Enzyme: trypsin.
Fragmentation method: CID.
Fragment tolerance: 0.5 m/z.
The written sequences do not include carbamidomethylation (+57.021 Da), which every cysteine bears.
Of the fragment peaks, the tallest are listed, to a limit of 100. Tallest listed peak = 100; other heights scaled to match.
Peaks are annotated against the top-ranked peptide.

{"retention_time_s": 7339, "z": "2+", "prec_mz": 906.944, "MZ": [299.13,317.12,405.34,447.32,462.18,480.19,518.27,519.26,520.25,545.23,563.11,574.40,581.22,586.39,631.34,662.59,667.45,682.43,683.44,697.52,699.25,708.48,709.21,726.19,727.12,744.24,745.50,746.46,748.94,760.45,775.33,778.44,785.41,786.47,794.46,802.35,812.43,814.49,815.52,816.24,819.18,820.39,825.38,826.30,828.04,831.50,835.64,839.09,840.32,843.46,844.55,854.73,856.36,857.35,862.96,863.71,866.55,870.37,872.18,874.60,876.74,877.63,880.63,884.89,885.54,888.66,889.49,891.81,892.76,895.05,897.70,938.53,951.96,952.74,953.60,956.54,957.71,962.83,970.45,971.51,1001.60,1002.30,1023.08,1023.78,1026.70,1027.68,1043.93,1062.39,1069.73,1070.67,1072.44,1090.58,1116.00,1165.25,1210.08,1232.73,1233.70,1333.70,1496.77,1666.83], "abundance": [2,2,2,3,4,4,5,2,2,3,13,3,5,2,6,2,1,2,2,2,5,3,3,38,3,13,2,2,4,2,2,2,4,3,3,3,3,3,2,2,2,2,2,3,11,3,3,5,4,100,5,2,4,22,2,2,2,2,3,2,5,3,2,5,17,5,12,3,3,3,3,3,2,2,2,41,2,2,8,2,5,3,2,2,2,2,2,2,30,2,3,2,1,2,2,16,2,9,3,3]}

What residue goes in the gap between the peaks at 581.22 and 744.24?
The distance between the peaks is 163.02, which fits the residue mass of tyrosine (Y), 163.06.

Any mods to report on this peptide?
Yes, list carbamylation on the N-terminus.

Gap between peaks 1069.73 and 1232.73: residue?
The difference is 163.00, which corresponds to tyrosine (Y), residue mass 163.06.

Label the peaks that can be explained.
b3-H2O at 299.13, y3 at 447.32, b4-H2O at 462.18, b4 at 480.19, y4 at 518.27, y4 isotope at 519.26, b5-H2O at 563.11, b5 at 581.22, y5 at 631.34, b6-H2O at 726.19, b6-H2O isotope at 727.12, b6 at 744.24, y12^2+ at 748.94, y7-H2O at 825.38, y14^2+ at 828.04, y7 at 843.46, y7 isotope at 844.55, b7 at 857.35, y8-H2O at 938.53, y8 at 956.54, y8 isotope at 957.71, b8 at 970.45, b8 isotope at 971.51, y9 at 1069.73, y9 isotope at 1070.67, y10 at 1232.73, y10 isotope at 1233.70, y11 at 1333.70, y12 at 1496.77, b14 at 1666.83

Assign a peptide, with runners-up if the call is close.
#1 [+43.0058]-DGTYTYLLPDIAYHK	probable, 85%

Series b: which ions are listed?
b4, b5, b6, b7, b8 and b14.

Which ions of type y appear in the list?
y3, y4, y5, y7, y8, y9, y10, y11, y12 and y14.

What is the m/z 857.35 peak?
m/z 857.35 is labelled b7, which refers to the first 7 residues (DGTYTYL), charge 1+.